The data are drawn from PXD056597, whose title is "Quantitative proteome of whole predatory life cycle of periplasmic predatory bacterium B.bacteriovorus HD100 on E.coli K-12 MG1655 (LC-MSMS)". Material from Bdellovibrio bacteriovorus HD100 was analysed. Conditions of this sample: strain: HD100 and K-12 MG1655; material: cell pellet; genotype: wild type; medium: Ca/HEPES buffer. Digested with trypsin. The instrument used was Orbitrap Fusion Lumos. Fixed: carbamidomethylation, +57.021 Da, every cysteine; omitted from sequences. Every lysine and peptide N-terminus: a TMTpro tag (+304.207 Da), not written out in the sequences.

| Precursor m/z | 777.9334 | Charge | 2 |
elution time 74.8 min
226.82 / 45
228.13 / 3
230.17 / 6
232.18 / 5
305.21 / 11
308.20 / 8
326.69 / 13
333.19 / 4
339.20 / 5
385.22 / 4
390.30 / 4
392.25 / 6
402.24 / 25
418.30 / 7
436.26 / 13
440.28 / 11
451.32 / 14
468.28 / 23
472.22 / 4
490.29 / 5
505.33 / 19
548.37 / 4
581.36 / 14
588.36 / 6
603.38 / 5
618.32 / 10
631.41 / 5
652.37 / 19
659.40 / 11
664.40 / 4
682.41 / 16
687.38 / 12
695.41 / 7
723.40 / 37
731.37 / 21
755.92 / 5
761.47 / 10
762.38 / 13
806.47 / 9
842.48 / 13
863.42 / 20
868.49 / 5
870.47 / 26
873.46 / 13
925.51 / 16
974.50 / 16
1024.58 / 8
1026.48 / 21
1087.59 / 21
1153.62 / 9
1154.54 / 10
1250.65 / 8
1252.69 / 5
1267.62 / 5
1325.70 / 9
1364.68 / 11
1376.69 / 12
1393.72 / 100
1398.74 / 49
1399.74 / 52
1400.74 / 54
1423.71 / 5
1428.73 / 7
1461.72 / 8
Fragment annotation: [(305.21, "cleaved tag"), (385.22, "y3-NH3"), (402.24, "y3"), (440.28, "a1"), (468.28, "b1"), (472.22, "internal WGVE"), (581.36, "b2"), (664.40, "b3-H2O"), (682.41, "b3"), (687.38, "y6"), (868.49, "b4"), (873.46, "y7"), (925.51, "b5"), (974.50, "y8"), (1024.58, "b6"), (1087.59, "y9"), (1153.62, "b7"), (1252.69, "b8")]
Interpretation: YLTWGVEVQR
Assignment confidence: 99%
PTMs: only the fixed ones
Monoisotopic mass: 1553.8527 Da
Mass error: -0.3 ppm
Intensity explained: 23%
From protein: Cyclic nucleotide-binding domain-containing protein (Bd3374, Q6MI06)
Protein positions: 294-303
Stretches of unproven order: Q9-R10